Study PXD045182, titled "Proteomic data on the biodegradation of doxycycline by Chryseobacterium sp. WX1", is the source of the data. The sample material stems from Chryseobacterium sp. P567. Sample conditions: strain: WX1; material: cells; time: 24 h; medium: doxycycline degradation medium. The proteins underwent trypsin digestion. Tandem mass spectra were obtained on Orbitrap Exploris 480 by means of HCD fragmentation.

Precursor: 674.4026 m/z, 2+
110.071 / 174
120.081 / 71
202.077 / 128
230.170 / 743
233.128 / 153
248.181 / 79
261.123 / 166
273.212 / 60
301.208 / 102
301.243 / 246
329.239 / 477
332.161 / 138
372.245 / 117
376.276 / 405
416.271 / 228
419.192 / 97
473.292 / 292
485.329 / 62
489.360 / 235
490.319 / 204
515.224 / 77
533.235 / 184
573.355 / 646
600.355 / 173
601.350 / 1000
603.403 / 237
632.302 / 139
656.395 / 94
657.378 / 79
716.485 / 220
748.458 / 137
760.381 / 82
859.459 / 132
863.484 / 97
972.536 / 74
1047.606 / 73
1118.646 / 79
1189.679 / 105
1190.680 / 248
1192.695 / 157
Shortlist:
- [TMT6plex]-AAIDC[Carbamidomethyl]VLK[TMT6plex]	0.90
PTMs: a TMT 6/10/11-plex tag on the N-terminus, carbamidomethylation on C5 and a TMT 6/10/11-plex tag on K8 | Chemical formula: C54[13C]8H108N12[15N]2O16S | Cleavages seen: 7 of 7 | Neutral mass: 1346.791 Da
Fragment matches: whole tag (230.170); a1 (273.212); b1 (301.208); b2 (372.245); y1 (376.276); b3 (485.329); y2 (489.360); b4 (600.355); y4 (748.458); b5 (760.381); b6 (859.459); y5 (863.484); b7 (972.536); y7 (1047.606)